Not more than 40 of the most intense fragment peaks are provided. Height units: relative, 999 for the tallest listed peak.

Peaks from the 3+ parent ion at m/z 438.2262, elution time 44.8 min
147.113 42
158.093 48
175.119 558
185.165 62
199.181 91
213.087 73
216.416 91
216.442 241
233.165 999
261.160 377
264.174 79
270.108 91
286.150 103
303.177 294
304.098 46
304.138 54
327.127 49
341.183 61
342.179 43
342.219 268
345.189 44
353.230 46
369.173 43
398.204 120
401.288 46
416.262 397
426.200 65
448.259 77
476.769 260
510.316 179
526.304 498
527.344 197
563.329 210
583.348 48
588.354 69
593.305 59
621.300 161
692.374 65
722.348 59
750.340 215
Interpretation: STRFEEFLQR - 99%
Calculated mass: 1311.6571 Da | Precursor error: -0.3 ppm | Bonds covered: 6 of 9 | Precursor neutral mass: 1311.657 Da
Assignments:
147.113 42 unassigned
158.093 48 y1-NH3
175.119 558 y1
185.165 62 unassigned
199.181 91 unassigned
213.087 73 unassigned
216.416 91 unassigned
216.442 241 unassigned
233.165 999 unassigned
261.160 377 unassigned
264.174 79 unassigned
270.108 91 unassigned
286.150 103 y2-NH3
303.177 294 y2
304.098 46 unassigned
304.138 54 unassigned
327.127 49 unassigned
341.183 61 unassigned
342.179 43 unassigned
342.219 268 unassigned
345.189 44 b3
353.230 46 unassigned
369.173 43 unassigned
398.204 120 unassigned
401.288 46 unassigned
416.262 397 y3
426.200 65 unassigned
448.259 77 unassigned
476.769 260 unassigned
510.316 179 unassigned
526.304 498 unassigned
527.344 197 unassigned
563.329 210 y4
583.348 48 unassigned
588.354 69 unassigned
593.305 59 a5
621.300 161 b5
692.374 65 y5
722.348 59 a6
750.340 215 b6

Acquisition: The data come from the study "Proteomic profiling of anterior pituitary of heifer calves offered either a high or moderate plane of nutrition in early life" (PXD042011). Species: Bos taurus. The sample: material: anterior pituitary; treatment: high plane of nutrition; time: 21 weeks of age. The proteins were cleaved with trypsin. Precursors were fragmented using HCD; instrument: Q Exactive HF.